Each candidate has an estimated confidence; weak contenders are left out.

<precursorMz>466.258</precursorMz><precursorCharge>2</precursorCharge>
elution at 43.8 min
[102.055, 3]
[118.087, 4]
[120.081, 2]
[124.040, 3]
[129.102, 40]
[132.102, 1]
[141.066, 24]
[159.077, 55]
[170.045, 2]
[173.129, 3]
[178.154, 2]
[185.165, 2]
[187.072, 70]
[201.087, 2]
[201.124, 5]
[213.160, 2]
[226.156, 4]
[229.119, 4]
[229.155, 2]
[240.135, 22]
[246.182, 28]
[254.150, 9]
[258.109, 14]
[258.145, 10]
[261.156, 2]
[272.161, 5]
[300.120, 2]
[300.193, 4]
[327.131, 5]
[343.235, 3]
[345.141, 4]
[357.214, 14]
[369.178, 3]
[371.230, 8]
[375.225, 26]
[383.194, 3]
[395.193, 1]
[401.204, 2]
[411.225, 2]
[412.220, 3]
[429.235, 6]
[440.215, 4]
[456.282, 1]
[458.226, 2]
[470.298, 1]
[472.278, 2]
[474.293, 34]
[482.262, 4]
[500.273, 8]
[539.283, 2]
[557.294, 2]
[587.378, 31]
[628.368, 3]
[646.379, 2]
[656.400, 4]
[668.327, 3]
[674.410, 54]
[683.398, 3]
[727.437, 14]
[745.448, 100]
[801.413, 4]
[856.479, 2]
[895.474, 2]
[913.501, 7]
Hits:
#1 GEASLVEKV - 99%
Formula: C40H70N10O15 | Cleavages seen: 7 of 8 | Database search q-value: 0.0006 | Protein match: MAP7 domain-containing protein 2 (MAP7D2, Q96T17) | Protein positions: 248-256 | Taxon: Homo sapiens | Order not shown by the fragments: G1-E2
Interpreted peaks: 102.055 imm. E, 118.087 y1, 159.077 a2, 173.129 int(SL-CO), 185.165 int(LV-CO), 187.072 b2, 201.087 int(EA), 201.124 int(SL), 213.160 int(LV), 229.119 int(VE), 229.155 y2-NH3, 240.135 int(EK-H2O), 246.182 y2, 254.150 int(ASL-H2O), 258.109 b3, 258.145 int(EK), 272.161 int(ASL), 300.193 int(SLV), 327.131 b4-H2O, 345.141 b4, 357.214 y3-H2O, 371.230 int(ASLV), 375.225 y3, 401.204 int(EASL), 429.235 y8-NH3²⁺, 440.215 b5-H2O, 456.282 y4-H2O, 458.226 b5, 470.298 int(LVEK), 474.293 y4, 539.283 b6-H2O, 557.294 b6, 587.378 y5, 656.400 y6-H2O, 668.327 b7-H2O, 674.410 y6, 727.437 y7-H2O, 745.448 y7, 856.479 y8-H2O

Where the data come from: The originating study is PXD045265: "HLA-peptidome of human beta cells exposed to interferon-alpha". The sample is from Homo sapiens. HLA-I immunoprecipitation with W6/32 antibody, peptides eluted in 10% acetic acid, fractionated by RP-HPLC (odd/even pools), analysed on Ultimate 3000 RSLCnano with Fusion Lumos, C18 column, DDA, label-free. Sample details: strain: ECN90 beta-cell line; material: pancreatic beta cells; treatment: interferon-alpha; fraction: odd HPLC fractions pool. Prep note: protease digestion skipped.